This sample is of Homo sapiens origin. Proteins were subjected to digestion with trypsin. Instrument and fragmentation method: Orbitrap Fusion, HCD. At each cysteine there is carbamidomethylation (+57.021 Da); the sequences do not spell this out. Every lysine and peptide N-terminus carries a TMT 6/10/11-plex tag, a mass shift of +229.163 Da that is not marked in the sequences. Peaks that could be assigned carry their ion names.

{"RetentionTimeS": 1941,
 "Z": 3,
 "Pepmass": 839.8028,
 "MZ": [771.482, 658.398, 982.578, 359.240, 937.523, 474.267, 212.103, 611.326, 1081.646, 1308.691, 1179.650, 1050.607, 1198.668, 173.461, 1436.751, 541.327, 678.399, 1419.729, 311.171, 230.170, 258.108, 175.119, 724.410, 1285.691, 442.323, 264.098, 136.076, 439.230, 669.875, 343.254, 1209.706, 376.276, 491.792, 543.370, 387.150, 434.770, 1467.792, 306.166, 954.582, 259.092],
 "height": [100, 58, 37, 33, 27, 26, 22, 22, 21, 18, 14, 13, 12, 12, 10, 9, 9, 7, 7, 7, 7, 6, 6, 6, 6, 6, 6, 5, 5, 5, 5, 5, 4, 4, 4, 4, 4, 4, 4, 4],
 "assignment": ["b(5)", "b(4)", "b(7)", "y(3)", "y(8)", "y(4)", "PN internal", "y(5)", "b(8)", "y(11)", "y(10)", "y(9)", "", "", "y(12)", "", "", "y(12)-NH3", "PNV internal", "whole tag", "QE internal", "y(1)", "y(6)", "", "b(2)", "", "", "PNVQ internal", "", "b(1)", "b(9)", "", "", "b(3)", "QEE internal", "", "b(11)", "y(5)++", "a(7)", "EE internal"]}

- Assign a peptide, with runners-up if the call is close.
  LVTDLPNVQEEIVNIHN(+0.98)ALR (almost certain, 99%)

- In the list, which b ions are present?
  b1, b2, b3, b4, b5, b7, b8, b9 and b11.